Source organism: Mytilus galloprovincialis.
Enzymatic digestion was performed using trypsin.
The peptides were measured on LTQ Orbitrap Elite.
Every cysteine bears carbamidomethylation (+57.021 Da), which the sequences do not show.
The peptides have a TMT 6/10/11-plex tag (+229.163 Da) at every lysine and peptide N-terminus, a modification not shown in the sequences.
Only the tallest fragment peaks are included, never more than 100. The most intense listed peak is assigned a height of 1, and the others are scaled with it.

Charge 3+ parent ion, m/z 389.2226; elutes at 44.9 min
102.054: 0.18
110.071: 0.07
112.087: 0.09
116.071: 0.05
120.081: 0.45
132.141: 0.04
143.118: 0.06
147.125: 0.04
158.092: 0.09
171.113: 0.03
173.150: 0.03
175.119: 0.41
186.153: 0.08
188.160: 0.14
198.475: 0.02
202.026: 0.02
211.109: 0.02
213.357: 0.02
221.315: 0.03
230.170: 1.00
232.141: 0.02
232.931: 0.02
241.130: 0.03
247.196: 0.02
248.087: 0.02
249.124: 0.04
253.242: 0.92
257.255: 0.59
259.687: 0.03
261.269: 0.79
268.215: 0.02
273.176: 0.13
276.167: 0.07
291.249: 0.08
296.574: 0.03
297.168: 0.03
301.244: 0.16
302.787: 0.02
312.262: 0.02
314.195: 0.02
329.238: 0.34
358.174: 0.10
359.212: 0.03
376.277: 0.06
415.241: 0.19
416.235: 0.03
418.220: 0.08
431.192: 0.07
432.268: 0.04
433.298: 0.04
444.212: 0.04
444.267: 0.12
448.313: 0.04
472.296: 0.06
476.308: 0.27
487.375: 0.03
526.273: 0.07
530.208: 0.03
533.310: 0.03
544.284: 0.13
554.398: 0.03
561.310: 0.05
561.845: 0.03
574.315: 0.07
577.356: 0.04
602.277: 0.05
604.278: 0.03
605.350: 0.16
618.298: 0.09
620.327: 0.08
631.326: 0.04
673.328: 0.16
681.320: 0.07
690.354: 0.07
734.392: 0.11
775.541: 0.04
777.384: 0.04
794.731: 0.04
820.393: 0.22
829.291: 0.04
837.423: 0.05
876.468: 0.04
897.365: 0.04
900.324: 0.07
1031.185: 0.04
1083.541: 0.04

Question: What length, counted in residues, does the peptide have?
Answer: A total of 7 residues.

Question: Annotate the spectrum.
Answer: 102.054 [imm(E)]; 112.087 [imm(R-NH3)]; 120.081 [imm(F)]; 158.092 [y1-NH3]; 175.119 [y1]; 230.170 [cleaved tag]; 301.244 [a1]; 314.195 [y2-NH3]; 329.238 [b1]; 415.241 [y3-NH3]; 432.268 [y3]; 448.313 [a2]; 476.308 [b2]; 544.284 [y4-NH3]; 561.310 [y4]; 577.356 [a3]; 605.350 [b3]; 673.328 [y5-NH3]; 690.354 [y5]; 734.392 [b4]; 820.393 [y6-NH3]; 837.423 [y6]

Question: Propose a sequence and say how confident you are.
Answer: VFEETRR
Certainty: secure, 99%